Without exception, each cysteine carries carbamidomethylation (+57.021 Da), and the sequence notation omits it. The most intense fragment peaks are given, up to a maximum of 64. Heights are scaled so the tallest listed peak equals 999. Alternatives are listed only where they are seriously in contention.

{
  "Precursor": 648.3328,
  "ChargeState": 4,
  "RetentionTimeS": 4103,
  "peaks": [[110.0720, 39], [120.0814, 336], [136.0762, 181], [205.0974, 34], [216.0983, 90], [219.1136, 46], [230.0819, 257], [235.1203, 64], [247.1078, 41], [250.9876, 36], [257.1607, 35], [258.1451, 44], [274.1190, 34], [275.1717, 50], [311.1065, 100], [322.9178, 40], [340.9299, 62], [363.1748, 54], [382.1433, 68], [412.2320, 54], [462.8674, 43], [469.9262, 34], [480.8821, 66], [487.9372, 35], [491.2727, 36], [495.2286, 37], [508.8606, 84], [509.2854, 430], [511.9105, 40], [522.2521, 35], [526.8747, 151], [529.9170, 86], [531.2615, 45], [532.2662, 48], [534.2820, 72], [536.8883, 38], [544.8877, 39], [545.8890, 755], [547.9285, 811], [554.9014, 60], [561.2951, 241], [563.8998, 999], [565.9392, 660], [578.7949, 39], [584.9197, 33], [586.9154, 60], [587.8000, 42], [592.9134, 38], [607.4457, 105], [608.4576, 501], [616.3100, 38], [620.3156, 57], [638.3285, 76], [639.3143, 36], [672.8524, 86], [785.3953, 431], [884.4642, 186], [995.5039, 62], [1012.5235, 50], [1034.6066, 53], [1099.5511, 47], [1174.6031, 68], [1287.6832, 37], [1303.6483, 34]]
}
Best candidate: YM[Oxidation]ALIQHSTIIGFSQVFEPHQK 99%
Mods: oxidation on M2
Calculated mass: 2589.3050 Da
Share of listed intensity explained: 32%
Cleavages seen: 15 of 21
Source protein: Interleukin-17 receptor B (IL17RB, Q9NRM6)
Position in protein: 207-228
Neutral mass: 2589.302 Da
Residues whose order the peaks leave open: Y1-M2, I5-T9, Q21-K22
Fragment matches:
785.40 → y6
509.29 → y4
120.08 → immonium F
884.46 → y7
136.08 → immonium Y
311.11 → b2
672.85 → b12(2+)
638.33 → y5
382.14 → b3
1174.60 → b10
995.50 → y8-NH3
620.32 → y5-H2O
412.23 → y3
275.17 → y2
1012.52 → y8
1099.55 → y9
531.26 → b9(2+)
258.15 → y2-NH3
587.80 → b10(2+)
247.11 → b2-CH4SO
110.07 → immonium H
578.79 → b10-H2O(2+)
1287.68 → b11
495.23 → b4
491.27 → y4-H2O
257.16 → y2-H2O
522.25 → b9-H2O(2+)
1303.65 → y11

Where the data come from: Sample origin: Homo sapiens. Proteolysis was carried out with trypsin. MS/MS fragmentation: HCD.